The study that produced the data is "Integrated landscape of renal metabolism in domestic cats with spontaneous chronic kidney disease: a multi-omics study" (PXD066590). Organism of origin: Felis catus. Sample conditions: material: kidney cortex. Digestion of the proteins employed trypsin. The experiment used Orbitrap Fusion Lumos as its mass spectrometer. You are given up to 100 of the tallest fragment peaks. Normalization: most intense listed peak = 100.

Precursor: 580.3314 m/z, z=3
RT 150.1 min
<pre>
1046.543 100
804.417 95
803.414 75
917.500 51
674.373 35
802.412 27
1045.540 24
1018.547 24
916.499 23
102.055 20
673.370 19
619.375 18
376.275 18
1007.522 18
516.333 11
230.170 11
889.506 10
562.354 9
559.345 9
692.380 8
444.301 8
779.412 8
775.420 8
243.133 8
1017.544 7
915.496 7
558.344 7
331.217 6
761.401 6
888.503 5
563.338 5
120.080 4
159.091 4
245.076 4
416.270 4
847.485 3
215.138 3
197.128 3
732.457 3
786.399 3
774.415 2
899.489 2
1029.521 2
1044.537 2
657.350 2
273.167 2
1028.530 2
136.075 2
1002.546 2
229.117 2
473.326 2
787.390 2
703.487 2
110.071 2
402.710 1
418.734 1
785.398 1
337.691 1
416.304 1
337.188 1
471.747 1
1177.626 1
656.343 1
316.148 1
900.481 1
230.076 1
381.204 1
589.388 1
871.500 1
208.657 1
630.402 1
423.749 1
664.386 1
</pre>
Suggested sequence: (tmt)-SVFESLDLGWK(tmt)
Match probability: 0.99
Mods: a TMT 6/10/11-plex tag on the N-terminus and a TMT 6/10/11-plex tag on K11
Monoisotopic mass: 1737.9707 Da
Error: +0.9 ppm
Share of listed intensity explained: 23%
Bonds covered: 9 of 10
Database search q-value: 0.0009
Source protein: Vacuolar proton pump subunit B (ATP6V1B1, A0ABI7XNK7)
Residues: 466-476
Measured neutral mass: 1737.972 Da
Peak annotations:
- 102.055: imm(E)
- 120.080: imm(F)
- 159.091: imm(W)
- 230.170: tag ion
- 273.167: y2-NH3^2+
- 376.275: y1
- 416.270: b2
- 562.354: y2
- 563.338: b3
- 619.375: y3
- 664.386: a4
- 674.373: b4-H2O
- 692.380: b4
- 732.457: y4
- 761.401: b5-H2O
- 779.412: b5
- 847.485: y5
- 1007.522: b7
- 1177.626: b9